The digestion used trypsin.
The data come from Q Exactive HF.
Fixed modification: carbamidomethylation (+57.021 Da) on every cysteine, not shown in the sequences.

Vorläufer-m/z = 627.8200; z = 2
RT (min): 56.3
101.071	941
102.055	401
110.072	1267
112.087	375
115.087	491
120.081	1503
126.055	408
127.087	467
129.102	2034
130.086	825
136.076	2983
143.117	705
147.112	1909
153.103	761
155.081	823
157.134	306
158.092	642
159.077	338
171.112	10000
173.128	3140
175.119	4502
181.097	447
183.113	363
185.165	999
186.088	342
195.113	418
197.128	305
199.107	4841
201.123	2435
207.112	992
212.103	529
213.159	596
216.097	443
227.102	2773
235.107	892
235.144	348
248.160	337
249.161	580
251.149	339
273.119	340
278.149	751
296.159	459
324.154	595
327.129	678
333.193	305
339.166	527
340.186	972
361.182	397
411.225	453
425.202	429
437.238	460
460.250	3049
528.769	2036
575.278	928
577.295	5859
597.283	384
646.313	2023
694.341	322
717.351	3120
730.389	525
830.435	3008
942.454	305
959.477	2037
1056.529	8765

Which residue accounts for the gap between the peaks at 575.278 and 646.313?
The step is 71.035; alanine (A) has residue mass 71.037 and matches it.

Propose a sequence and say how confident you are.
TPPELAADVADR, almost certain, 99%

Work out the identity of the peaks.
* 171.112 = a2
* 1056.529 = y10
* 577.295 = y11(2+)
* 199.107 = b2
* 175.119 = y1
* 717.351 = y7
* 460.250 = y4
* 830.435 = y8
* 227.102 = internal-PE
* 959.477 = y9
* 528.769 = y10(2+)
* 646.313 = y6
* 340.186 = internal-PEL
* 575.278 = y5
* 278.149 = b3-H2O
* 158.092 = y1-NH3
* 324.154 = internal-PPE
* 437.238 = internal-PPEL
* 296.159 = b3
* 411.225 = internal-PELA
* 181.097 = b2-H2O
* 425.202 = b4
* 195.113 = internal-PP
* 102.055 = Imm-E
* 361.182 = y3
* 597.283 = internal-PELAAD
* 112.087 = Imm-R-NH3
* 273.119 = y2-NH3
* 942.454 = y9-NH3

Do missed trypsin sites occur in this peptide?
It has none.

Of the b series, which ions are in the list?
b2, b3 and b4.

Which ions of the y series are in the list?
y1, y3, y4, y5, y6, y7, y8, y9, y10 and y11.

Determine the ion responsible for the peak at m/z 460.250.
The peak at m/z 460.250 comes from y4, that is, the last 4 residues (VADR), charge 1+.